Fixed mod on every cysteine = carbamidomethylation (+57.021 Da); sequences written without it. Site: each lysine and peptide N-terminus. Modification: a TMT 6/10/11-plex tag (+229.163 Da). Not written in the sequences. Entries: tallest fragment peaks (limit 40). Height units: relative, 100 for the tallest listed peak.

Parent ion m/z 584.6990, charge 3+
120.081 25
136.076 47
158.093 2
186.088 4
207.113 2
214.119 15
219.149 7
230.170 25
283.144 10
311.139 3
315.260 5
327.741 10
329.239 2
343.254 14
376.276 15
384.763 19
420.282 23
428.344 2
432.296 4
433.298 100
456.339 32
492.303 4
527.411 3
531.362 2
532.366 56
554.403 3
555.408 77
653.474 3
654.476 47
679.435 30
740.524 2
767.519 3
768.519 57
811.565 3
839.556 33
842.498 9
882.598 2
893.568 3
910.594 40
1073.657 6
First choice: ILVVNAAYFVGK
ID confidence: 0.99
Modified residues: only the fixed ones; Monoisotopic mass: 1751.0751 Da; Precursor mass error: +0.0 ppm; Cleavages seen: 11 of 11; Protein: Serpin B5 (SERPINB5, P36952); Position in protein: 159-170; Measured neutral mass: 1751.075 Da; Order not shown by the fragments: none
Peak labels: y1 at 376.28, y2 at 433.30, y3 at 532.37, y4 at 679.44, y5 at 842.50, b1 at 343.25, b2 at 456.34, b3 at 555.41, b4 at 654.48, b5 at 768.52, b6 at 839.56, b7 at 910.59, b8 at 1073.66, b7-NH3 at 893.57, a1 at 315.26, a2 at 428.34, a3 at 527.41, a5 at 740.52, a6 at 811.57, a7 at 882.60, internal NA-CO at 158.09, internal NA at 186.09, internal VN at 214.12, internal YF-CO at 283.14, internal YF at 311.14, F immonium at 120.08, Y immonium at 136.08, cleaved tag at 230.17

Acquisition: The sample is from Homo sapiens. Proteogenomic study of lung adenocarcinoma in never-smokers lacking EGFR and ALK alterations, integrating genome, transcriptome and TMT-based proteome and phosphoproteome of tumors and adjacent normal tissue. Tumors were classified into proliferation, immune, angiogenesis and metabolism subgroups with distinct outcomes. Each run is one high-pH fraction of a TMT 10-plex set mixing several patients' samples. Recorded for this sample: material: lung tissue; clinical group: never-smoker lung adenocarcinoma without EGFR or ALK alteration; extract: tryptic peptides, high-pH reversed-phase fraction, global proteome; fraction: 14. Digested with trypsin. Acquisition details: instrument Q Exactive, fragmentation HCD.